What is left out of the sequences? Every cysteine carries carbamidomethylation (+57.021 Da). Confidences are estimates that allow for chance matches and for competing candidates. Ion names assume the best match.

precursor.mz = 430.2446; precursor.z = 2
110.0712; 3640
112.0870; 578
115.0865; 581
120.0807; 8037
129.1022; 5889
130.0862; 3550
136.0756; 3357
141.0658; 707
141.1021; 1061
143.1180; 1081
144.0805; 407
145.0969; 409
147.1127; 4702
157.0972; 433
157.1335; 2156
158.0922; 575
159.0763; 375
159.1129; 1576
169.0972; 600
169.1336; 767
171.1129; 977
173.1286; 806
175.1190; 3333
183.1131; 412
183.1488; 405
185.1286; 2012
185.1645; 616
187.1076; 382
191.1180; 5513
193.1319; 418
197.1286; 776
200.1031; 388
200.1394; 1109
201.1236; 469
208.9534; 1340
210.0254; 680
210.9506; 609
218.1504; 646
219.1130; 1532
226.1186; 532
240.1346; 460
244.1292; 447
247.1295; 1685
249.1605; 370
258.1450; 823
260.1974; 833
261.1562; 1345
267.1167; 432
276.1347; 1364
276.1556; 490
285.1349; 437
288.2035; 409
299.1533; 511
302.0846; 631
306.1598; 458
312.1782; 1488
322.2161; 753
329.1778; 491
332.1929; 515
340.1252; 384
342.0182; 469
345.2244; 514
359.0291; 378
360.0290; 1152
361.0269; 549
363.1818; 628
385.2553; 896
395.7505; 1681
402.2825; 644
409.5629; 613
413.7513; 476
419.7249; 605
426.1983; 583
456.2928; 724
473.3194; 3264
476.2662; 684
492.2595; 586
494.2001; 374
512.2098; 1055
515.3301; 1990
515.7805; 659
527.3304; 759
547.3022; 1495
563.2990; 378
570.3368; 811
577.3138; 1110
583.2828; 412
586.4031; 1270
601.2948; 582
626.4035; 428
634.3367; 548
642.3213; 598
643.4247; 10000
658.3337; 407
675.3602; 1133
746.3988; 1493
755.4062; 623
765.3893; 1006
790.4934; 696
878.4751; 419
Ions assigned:
- y1+ +R, 175.12
- y2+ +M, 306.16
- y3+ +G, 363.18
- y4+ +L, 476.27
- y5+ +A, 547.30
- y6+ +Q, 675.36
- y7+ +A, 746.40
- b2+ +IA, 185.13
- y1-NH3+, 158.09
- y6-NH3+, 658.33
- a2+, 157.13
- immonium R-NH3, 112.09
Likeliest peptide: IAQALGMR
Match confidence: fairly high
Molecular formula: C36H66N12O10S
Precursor error: +0.1 ppm
Share of listed intensity explained: 12%
Backbone bonds with an ion: 7 of 7
Protein: D-2-hydroxyacid dehydrogenase (GQ588_09420, A0A857DL31)
Protein's organism: Dehalobacter restrictus
Measured neutral mass: 858.475 Da
Residues whose order the peaks leave open: none

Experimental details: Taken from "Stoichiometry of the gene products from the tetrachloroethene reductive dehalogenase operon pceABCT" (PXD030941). The origin of the sample is Dehalobacter restrictus. The protease used was trypsin. Fragmentation by HCD; spectra measured on Orbitrap Exploris 480.